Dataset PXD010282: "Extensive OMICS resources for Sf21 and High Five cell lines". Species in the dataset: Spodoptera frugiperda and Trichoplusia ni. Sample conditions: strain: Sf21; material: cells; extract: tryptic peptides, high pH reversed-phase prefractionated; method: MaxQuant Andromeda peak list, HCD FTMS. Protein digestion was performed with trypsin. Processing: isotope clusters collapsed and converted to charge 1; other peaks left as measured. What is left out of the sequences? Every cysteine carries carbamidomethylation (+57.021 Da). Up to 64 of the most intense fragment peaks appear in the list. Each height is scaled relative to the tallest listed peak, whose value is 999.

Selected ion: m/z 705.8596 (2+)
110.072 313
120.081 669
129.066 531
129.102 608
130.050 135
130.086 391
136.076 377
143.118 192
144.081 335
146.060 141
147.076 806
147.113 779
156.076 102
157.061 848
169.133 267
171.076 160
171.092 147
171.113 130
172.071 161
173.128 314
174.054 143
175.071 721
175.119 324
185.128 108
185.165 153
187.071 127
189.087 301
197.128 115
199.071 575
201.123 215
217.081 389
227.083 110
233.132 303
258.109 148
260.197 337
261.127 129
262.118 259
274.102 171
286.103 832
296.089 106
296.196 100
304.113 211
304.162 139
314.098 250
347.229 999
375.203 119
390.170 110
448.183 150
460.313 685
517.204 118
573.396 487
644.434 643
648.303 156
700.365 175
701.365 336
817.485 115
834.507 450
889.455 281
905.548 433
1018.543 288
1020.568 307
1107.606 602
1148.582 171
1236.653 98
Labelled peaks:
* 147.113 = y_1 +K
* 260.197 = y_2 +L
* 347.229 = y_3 +S
* 460.313 = y_4 +L
* 573.396 = y_5 +L
* 644.434 = y_6 +A
* 834.507 = y_7 +W[Trp->Kynurenin]
* 905.548 = y_8 +A
* 1020.568 = y_9 +D
* 1107.606 = y_10 +S
* 1236.653 = y_11 +E
* 175.071 = b_2 +SS
* 304.113 = b_3 +E
* 129.102 = y_1-H2O
* 130.086 = y_1-NH3
* 817.485 = y_7-NH3
* 157.061 = b_2-H2O
* 286.103 = b_3-H2O
* 147.076 = a_2
* 173.128 = LS-CO internal
* 185.128 = AL internal
* 187.071 = DA internal
* 189.087 = SE-CO internal
* 199.071 = SE-H2O internal
* 201.123 = LS internal
* 217.081 = SE internal
* 262.118 = AW[Trp->Kynurenin] internal
* 274.102 = SDA internal
* 375.203 = W[Trp->Kynurenin]AL internal
* 448.183 = DAW[Trp->Kynurenin]A internal
Peptide: SSESDAW[Trp->Kynurenin]ALLSLK 0.90
Mods: oxidation to kynurenine on W7
Elemental formula: C61H99N15O23
Theoretical neutral mass: 1409.7038 Da
Precursor mass error: +0.6 ppm
Bonds covered: 11 of 12